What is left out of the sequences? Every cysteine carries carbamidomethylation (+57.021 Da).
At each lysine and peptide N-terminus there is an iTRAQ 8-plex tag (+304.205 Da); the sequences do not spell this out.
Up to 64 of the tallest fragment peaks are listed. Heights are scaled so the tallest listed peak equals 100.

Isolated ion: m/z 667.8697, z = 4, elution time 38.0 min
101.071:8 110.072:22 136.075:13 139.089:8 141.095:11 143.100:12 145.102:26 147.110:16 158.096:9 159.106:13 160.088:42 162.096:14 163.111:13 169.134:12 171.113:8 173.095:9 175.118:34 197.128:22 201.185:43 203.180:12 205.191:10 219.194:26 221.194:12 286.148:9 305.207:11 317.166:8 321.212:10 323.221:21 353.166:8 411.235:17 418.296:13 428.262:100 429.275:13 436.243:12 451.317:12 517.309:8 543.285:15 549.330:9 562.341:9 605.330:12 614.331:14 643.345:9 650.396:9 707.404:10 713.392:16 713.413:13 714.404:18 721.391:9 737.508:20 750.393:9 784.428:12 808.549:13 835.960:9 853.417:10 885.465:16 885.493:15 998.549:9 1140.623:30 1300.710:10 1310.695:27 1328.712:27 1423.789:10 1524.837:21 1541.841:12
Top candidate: KACGDSTLTQITAGLDPVGR (confidence 99%)
Modified residues: only the fixed ones | Theoretical neutral mass: 2667.4475 Da | Bond coverage: 13 of 19 | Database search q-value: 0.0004 | Organism: Mus musculus | Measured neutral mass: 2667.450 Da
Labelled peaks:
- 101.071: imm. Q
- 175.118: y1
- 411.235: y4-NH3
- 428.262: y4
- 543.285: y5
- 605.330: b6-H2O^2
- 614.331: b6^2
- 713.392: y7
- 721.391: b8^2
- 737.508: b1
- 784.428: y8
- 808.549: b2
- 835.960: b10^2
- 885.493: y9
- 998.549: y10
- 1140.623: b5
- 1300.710: a7
- 1310.695: b7-H2O
- 1328.712: b7
- 1423.789: b8-H2O
- 1524.837: b9-H2O

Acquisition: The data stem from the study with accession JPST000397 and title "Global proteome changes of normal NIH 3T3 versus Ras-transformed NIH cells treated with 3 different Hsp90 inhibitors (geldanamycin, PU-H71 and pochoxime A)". The sample analysed here came from Mus musculus. Sample details: material: cultured fibroblast cells; time: 24 h treatment; medium: DMEM with 10% fetal bovine serum; mixed in run: normal NIH-3T3 and Ras-transformed NIH-3T3 cells treated with vehicle (DMSO), geldanamycin, PU-H71 or pochoxime A. The protease here was trypsin. Source instrument: TripleTOF 5600.